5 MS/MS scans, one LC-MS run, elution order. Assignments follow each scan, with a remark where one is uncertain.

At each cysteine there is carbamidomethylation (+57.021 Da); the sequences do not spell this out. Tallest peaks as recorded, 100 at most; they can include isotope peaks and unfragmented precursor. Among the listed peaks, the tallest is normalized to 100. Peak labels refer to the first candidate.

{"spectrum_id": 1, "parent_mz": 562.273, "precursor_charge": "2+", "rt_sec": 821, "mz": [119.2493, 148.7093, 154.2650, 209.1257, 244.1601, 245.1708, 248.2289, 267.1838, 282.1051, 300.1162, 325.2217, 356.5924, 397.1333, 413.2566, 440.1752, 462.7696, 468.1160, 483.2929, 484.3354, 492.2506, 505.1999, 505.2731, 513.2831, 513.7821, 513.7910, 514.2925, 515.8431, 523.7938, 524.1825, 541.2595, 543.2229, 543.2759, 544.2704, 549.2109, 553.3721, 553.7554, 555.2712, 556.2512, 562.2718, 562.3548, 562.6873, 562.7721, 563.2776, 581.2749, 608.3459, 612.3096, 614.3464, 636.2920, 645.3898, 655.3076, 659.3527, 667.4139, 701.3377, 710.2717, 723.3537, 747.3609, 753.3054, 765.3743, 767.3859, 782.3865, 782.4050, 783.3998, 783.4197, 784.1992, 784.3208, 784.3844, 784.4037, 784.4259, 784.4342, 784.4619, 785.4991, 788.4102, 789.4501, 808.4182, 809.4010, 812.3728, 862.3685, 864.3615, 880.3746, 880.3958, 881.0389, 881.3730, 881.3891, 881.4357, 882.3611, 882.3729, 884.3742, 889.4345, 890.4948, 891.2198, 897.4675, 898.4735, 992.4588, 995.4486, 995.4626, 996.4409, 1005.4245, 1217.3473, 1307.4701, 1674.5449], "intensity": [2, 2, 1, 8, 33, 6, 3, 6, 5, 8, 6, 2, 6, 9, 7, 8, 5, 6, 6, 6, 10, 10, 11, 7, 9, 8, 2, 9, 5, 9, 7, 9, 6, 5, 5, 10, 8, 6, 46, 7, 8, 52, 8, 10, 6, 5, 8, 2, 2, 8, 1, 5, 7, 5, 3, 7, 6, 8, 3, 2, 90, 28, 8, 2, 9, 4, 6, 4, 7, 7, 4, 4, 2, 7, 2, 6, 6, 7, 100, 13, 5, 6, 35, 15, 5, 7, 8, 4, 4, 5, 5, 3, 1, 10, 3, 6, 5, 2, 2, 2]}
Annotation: b(8) at 880.37, b(8)-H3PO4 at 782.41, p 2+ 13C at 562.77, p 2+ at 562.27, p-H3PO4 2+ at 513.28, b(5) at 581.27, p-NH3 2+ at 553.76, y(9) at 995.45, y(5) at 543.28, p 2+ 13C2 at 563.28, PSD internal at 300.12, p-H3PO4 2+ 13C at 513.78, y(8)-H2O at 864.36, b(8)-H2O at 862.37, b(5)-H3PO4 at 483.29, b(8) 13C at 881.37, b(3)-H2O at 325.22, y(9)-H3PO4 at 897.47, y(6)-H3PO4 at 612.31, y(6) at 710.27, y(8) at 882.36, y(8)-H3PO4 at 784.38, y(9)-H3PO4 13C at 898.47
ID: KLTAS(ph)PSDPK
Confidence: probable
Close rivals: KLT(ph)ASPSDPK (unlikely)
Modifications: phosphorylation on S5
Share of listed intensity explained: 45%
Taxon: Homo sapiens
Precursor neutral mass: 1122.531 Da
Order not shown by the fragments: T3-A4, P6-D8, P9-K10

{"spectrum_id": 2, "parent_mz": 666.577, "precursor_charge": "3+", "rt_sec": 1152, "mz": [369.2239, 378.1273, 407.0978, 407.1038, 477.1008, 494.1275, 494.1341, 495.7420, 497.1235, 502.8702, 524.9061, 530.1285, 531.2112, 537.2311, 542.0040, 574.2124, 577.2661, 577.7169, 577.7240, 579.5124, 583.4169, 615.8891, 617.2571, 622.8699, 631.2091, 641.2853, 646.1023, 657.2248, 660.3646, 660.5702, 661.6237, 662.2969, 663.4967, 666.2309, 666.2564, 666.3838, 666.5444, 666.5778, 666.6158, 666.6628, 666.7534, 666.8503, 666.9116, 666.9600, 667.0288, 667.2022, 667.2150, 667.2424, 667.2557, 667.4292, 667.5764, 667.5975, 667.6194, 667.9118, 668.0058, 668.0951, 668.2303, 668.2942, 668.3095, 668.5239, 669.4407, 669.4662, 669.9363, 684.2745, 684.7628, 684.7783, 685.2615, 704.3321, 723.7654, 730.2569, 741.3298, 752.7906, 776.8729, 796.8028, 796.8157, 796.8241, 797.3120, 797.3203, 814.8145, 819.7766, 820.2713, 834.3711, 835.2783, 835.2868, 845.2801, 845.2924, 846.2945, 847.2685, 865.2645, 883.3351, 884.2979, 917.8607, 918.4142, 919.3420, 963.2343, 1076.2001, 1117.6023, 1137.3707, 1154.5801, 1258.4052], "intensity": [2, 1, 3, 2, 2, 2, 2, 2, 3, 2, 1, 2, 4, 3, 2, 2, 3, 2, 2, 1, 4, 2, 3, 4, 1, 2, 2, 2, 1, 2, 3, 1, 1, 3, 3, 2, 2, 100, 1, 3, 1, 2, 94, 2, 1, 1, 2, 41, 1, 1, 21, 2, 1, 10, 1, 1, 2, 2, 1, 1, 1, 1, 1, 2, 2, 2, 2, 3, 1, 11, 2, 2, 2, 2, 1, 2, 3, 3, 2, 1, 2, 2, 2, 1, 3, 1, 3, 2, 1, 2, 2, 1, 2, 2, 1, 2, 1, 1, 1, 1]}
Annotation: p 3+ at 666.58, b(5) at 730.26, y(12) 3+ at 531.21, b(2) at 407.10, b(8)-NH3 2+ at 574.21, y(10) 2+ at 684.27, y(10) 2+ 13C at 684.78, p-H2O 3+ at 660.57, y(11) 2+ at 752.79, b(3) at 494.13, b(6) at 845.29
ID: Y(ph)YSHVDYRDY(ph)DEGR
Confidence: possible
Close rivals: Y(ph)YSHVDY(ph)RDYDEGR (unlikely); YY(ph)SHVDYRDY(ph)DEGR (unlikely)
Taxon: Homo sapiens
Precursor neutral mass: 1996.709 Da

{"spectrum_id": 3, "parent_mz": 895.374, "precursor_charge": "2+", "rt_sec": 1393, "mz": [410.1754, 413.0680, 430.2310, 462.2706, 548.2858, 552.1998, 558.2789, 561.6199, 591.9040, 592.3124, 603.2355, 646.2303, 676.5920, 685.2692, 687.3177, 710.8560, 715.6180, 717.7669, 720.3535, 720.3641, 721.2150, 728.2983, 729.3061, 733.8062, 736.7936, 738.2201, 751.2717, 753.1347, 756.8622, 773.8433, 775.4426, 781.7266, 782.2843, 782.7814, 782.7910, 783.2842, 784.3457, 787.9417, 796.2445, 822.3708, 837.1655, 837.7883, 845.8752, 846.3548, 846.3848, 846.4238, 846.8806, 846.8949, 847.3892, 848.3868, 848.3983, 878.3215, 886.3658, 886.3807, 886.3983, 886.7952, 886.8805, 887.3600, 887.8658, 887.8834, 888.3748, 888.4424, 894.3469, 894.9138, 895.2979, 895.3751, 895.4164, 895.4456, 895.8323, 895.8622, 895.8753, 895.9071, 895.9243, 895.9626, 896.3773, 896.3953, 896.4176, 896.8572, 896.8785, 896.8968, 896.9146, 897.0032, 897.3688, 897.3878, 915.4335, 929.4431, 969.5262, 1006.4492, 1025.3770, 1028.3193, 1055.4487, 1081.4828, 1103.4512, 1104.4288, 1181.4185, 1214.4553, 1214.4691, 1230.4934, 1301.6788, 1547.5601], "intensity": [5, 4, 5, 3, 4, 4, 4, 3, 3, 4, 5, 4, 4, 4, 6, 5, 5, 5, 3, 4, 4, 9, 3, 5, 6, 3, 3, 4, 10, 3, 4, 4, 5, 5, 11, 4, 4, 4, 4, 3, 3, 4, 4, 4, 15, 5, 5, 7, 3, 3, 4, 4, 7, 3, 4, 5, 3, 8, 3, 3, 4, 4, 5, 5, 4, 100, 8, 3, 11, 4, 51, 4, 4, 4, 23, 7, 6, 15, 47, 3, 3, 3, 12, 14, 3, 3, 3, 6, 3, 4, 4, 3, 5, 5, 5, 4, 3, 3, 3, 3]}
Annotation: p 2+ at 895.38, p-H3PO4 2+ at 846.38, p-H2O 2+ at 886.37, b(6) at 687.32, b(10)-H2O at 1181.42, y(12) 2+ at 717.77, y(13) 2+ at 782.28, p-H3PO4 2+ 13C at 846.88, y(13) 2+ 13C at 782.78, y(13) 2+ 13C2 at 783.28, b(5) at 558.28, y(10)-H2O at 1214.46, b(11)-H3PO4 at 1230.49, p-H3PO4 2+ 13C2 at 847.39, y(4) at 462.27, y(6) at 720.35
ID: LLEDSEES(ph)SEETVSR
Confidence: probable
Close rivals: LLEDSEESS(ph)EETVSR (unlikely)
Modifications: phosphorylation on S8
Share of listed intensity explained: 26%
Taxon: Homo sapiens
Precursor neutral mass: 1788.733 Da
Order not shown by the fragments: D4-S5, E7-S9, T12-R15

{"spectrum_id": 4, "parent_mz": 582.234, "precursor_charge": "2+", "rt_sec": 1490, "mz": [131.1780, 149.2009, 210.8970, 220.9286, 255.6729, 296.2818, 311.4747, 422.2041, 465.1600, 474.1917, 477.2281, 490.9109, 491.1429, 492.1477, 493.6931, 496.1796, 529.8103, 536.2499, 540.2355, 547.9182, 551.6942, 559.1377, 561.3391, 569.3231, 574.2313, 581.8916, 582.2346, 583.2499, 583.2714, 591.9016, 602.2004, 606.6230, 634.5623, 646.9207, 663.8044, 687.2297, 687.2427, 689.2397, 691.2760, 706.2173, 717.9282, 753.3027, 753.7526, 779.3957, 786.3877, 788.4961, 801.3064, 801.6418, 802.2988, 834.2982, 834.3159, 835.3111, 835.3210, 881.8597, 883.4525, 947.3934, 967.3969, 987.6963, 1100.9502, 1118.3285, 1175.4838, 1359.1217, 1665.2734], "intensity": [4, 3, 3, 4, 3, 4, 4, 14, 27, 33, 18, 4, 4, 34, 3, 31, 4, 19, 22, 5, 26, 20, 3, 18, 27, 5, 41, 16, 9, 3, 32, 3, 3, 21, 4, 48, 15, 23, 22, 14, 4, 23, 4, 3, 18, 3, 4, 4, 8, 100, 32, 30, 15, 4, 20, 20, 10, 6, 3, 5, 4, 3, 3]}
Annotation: y(5) at 834.30, y(4) at 687.23, p 2+ at 582.23, y(6) 2+ at 474.19, y(6) at 947.39, b(4) at 477.23
ID: DTLFCY(ph)HK
Confidence: probable
Close rivals: none in contention
Modifications: phosphorylation on Y6
Share of listed intensity explained: 28%
Taxon: Homo sapiens
Precursor neutral mass: 1162.453 Da
Order not shown by the fragments: D1-T2, C5-K8

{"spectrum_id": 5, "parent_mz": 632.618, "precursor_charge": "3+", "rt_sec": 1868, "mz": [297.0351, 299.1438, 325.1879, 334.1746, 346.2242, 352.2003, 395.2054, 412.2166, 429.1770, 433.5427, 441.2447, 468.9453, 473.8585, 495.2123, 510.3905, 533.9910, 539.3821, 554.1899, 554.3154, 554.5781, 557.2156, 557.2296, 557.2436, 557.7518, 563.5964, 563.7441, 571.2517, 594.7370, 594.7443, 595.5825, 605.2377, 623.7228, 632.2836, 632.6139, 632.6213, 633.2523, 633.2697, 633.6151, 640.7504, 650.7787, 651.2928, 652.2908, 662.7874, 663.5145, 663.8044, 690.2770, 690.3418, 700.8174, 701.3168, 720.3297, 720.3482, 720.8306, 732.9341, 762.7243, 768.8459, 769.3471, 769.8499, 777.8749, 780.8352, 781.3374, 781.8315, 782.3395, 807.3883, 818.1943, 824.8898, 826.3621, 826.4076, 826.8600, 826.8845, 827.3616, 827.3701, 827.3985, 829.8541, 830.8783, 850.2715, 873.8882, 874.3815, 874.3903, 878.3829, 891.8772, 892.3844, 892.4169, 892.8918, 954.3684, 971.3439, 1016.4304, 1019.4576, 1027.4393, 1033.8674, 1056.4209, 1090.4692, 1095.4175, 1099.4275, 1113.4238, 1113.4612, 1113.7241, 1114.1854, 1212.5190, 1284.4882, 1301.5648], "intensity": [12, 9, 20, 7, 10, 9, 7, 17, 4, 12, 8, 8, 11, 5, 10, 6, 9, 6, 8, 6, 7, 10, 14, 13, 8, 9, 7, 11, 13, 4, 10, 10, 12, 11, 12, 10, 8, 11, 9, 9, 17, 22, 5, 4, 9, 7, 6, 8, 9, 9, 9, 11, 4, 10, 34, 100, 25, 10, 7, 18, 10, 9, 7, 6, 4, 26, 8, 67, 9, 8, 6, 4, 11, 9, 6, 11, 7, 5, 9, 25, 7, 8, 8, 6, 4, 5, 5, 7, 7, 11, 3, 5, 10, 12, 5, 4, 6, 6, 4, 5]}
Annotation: y(13) 2+ at 768.85, y(14) 2+ at 826.36, y(15) 2+ at 891.88, y(9) at 1113.42, p 3+ at 632.61, y(12) 2+ 13C at 720.83, y(8) at 1056.42, y(12) 2+ at 720.33, y(15) 2+ 13C2 at 892.89, y(15) 2+ 13C at 892.38, y(9) 2+ at 557.22, b(5) at 571.25, y(10) at 1212.52, y(9)-H2O at 1095.42
ID: IMDPNIVGSEHY(ph)DVAR
Confidence: probable
Close rivals: none in contention
Modifications: phosphorylation on Y12
Share of listed intensity explained: 17%
Taxon: Homo sapiens
Precursor neutral mass: 1894.832 Da
Order not shown by the fragments: S9-R16

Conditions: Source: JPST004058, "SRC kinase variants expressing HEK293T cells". Sample species: Homo sapiens. Protease for the digest: trypsin.